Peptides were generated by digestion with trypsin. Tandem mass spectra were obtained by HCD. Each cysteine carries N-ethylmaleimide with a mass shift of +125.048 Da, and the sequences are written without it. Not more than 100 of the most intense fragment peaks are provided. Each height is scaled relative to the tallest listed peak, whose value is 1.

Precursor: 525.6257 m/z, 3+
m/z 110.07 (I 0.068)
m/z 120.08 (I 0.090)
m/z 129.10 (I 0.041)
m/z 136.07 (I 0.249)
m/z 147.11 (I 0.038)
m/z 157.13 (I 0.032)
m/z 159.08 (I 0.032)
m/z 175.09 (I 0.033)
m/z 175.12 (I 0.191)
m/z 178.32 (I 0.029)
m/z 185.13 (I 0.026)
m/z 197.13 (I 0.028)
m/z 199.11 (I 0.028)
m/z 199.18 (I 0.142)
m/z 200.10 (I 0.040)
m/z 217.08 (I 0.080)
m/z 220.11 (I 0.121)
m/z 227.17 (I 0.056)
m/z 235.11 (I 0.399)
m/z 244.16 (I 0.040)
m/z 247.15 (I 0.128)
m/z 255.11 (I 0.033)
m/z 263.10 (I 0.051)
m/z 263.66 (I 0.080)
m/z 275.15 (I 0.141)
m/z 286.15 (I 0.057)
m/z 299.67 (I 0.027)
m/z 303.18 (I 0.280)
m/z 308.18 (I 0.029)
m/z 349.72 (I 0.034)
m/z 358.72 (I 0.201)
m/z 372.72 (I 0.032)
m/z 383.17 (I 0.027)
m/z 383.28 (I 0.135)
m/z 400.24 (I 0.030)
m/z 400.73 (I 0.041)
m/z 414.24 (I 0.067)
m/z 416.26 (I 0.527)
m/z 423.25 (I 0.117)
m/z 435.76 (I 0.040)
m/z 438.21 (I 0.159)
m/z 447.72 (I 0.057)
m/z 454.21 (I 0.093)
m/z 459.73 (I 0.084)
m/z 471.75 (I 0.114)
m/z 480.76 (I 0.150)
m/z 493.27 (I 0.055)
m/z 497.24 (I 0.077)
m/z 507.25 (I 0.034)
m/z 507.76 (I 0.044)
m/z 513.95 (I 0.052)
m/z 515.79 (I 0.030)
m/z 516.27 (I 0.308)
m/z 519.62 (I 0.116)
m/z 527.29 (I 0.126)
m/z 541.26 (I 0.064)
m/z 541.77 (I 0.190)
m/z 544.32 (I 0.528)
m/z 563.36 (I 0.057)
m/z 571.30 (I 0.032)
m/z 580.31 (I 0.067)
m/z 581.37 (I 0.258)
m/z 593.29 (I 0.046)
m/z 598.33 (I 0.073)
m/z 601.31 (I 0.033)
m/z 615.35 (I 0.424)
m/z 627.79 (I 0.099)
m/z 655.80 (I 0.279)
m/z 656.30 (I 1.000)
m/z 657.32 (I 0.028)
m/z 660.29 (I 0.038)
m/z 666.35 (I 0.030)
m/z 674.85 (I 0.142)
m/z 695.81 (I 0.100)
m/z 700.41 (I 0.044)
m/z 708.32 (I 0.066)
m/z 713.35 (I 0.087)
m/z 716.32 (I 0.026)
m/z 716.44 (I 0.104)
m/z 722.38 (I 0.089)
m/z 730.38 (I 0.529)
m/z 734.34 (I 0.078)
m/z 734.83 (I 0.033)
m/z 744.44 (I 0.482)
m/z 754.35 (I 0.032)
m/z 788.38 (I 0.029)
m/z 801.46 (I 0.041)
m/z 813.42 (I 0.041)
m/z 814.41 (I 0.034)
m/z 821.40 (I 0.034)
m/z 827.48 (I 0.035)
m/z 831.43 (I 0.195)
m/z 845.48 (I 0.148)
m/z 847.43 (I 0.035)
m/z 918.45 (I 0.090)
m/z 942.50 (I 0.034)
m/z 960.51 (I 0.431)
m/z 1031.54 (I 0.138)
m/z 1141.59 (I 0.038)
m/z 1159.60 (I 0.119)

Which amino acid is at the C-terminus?
R (arginine).

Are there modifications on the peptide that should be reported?
No modification to report.

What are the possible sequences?
  LLRPTYTDAQIQR	firm

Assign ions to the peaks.
imm. Y 136.07, y(1) 175.12, internal-PT 199.11, a(2) 199.18, internal-AQ 200.10, internal-TD 217.08, b(2) 227.17, y(2)-NH3 286.15, y(5)-NH3²⁺ 299.67, y(2) 303.18, y(5)²⁺ 308.18, b(6)²⁺ 372.72, b(3) 383.28, b(7)-H2O²⁺ 414.24, y(3) 416.26, b(7)²⁺ 423.25, b(8)-H2O²⁺ 471.75, b(8)²⁺ 480.76, b(9)-NH3²⁺ 507.76, precursor-H2O³⁺ 519.62, y(4)-NH3 527.29, y(4) 544.32, b(5)-H2O 563.36, b(10)-H2O²⁺ 571.30, b(10)²⁺ 580.31, b(5) 581.37, y(5)-NH3 598.33, y(5) 615.35, y(11)²⁺ 674.85, y(6)-NH3 713.35, a(6) 716.44, y(12)-H2O²⁺ 722.38, y(6) 730.38, b(6) 744.44, y(7)-H2O 813.42, y(7)-NH3 814.41, b(7)-H2O 827.48, y(7) 831.43, b(7) 845.48, b(8)-H2O 942.50, b(8) 960.51, b(9) 1031.54, b(10)-H2O 1141.59, b(10) 1159.60

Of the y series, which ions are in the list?
y1, y2, y3, y4, y5, y6, y7 and y11.